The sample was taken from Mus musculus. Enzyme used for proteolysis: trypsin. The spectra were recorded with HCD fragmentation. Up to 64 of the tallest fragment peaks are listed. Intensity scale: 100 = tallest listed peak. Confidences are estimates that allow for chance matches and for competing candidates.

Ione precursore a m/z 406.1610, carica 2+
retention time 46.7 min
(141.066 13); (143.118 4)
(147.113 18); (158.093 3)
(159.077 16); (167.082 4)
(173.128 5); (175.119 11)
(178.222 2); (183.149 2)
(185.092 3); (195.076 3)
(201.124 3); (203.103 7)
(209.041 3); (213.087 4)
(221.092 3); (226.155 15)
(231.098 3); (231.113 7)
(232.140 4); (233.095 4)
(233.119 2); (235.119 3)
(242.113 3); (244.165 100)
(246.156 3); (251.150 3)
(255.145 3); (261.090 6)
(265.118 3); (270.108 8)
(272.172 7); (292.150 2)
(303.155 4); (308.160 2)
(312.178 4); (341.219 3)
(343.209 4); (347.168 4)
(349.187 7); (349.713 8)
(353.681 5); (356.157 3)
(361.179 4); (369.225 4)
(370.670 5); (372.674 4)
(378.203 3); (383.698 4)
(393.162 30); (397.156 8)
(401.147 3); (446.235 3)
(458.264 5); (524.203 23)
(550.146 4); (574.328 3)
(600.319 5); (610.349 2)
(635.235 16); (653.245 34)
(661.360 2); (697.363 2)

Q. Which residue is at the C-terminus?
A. Lysine, symbol K.

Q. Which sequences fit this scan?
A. GTEMC[Methylthio]PK, 99%

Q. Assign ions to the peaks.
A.
y(1): 147.11
y(2): 244.17
y(3): 393.16
y(4): 524.20
y(5): 653.25
b(2): 159.08
y(2)-H2O: 226.16
y(5)-H2O: 635.24
b(2)-H2O: 141.07
b(3)-H2O: 270.11
b(4)-H2O: 401.15
b(5)-H2O: 550.15
parent-H2O^2: 397.16
internal-TE-CO: 203.10
internal-TE-H2O: 213.09
internal-TE: 231.10
internal-EM-CO: 233.10
internal-EM: 261.09

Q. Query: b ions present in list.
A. b2.

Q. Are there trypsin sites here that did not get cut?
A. No.